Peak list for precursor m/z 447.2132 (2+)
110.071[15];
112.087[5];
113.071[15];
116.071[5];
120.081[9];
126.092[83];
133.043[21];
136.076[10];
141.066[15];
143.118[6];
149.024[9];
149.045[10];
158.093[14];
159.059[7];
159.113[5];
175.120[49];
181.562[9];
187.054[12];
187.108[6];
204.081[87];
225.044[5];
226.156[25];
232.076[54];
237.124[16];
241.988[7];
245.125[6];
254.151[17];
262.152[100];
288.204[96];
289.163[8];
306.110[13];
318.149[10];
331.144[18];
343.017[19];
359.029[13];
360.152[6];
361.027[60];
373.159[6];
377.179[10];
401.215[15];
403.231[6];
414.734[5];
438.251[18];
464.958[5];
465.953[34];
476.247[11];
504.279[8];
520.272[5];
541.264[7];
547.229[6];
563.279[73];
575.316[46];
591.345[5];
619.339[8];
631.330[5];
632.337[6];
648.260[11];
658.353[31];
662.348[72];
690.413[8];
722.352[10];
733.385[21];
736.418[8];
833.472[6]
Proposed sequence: C[+57.0215]AVSVDSR
Chance of being right: 0.99
Mods: carbamidomethylation on C1; Monoisotopic mass: 892.4073 Da; Precursor error: +5.1 ppm; Matched intensity: 43%; Bond coverage: 7 of 7; From protein: 20S-pre-rRNA D-site endonuclease NOB1 (NOB1, Q08444); Location: 335-342; Observed mass: 892.412 Da; Residues the ladder does not order: none
Marked peaks: 175.120 (y1), 262.152 (y2), 377.179 (y3), 476.247 (y4), 563.279 (y5), 662.348 (y6), 733.385 (y7), 232.076 (b2), 331.144 (b3), 158.093 (y1-17), 245.125 (y2-17), 360.152 (y3-17), 133.043 (a1), 204.081 (a2), 159.113 (internal-VS-28), 187.108 (internal-VS), 112.087 (imm. R-17)

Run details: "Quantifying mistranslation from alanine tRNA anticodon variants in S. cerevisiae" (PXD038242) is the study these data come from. This one is from Saccharomyces cerevisiae. Proteolysis: trypsin. Instrument: Orbitrap Eclipse, HCD.